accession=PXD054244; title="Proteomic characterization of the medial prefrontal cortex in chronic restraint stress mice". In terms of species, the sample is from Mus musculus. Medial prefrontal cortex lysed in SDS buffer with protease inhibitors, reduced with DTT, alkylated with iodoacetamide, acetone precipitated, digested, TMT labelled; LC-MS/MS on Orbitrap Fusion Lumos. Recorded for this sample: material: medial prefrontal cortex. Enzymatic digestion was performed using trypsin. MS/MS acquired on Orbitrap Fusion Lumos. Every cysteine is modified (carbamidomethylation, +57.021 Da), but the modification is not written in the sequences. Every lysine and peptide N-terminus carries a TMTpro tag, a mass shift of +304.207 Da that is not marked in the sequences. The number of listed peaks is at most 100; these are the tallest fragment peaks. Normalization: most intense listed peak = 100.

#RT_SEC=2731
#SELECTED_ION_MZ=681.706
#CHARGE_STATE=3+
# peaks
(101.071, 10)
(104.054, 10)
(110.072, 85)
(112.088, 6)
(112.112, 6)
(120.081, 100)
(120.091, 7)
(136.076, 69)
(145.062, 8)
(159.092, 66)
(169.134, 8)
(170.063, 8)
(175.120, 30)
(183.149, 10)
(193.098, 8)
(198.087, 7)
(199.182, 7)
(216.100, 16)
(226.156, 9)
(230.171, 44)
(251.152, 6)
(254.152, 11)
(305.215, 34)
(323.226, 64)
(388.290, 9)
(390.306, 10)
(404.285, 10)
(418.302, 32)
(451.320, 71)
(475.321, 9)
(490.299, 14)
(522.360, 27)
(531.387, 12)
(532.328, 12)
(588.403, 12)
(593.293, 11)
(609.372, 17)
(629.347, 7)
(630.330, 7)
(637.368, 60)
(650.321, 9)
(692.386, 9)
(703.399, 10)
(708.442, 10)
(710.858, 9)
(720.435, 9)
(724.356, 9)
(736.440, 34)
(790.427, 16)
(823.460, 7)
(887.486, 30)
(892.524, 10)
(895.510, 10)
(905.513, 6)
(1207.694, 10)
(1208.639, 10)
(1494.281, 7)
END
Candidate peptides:
  AGGFVVGYTPSGNPIFR | confident, 99%
Theoretical neutral mass: 2042.0910 Da
Explained intensity: 41%
Bond coverage: 10 of 16
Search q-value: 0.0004
Species: Mus musculus
Observed mass: 2042.096 Da
Order taken from the database: A1-G3, Y8-T9, G12-N13, P14-F16
Peaks accounted for: {"imm. R-NH3": 112.09, "imm. F": 120.08, "imm. Y": 136.08, "y(1)": 175.12, "whole tag": 305.22, "b(3)": 490.30, "y(4)": 532.33, "a(4)": 609.37, "y(5)-NH3": 629.35, "b(4)": 637.37, "y(6)": 703.40, "a(5)": 708.44, "b(5)": 736.44, "y(7)": 790.43, "y(8)": 887.49, "b(7)": 892.52, "y(11)": 1208.64}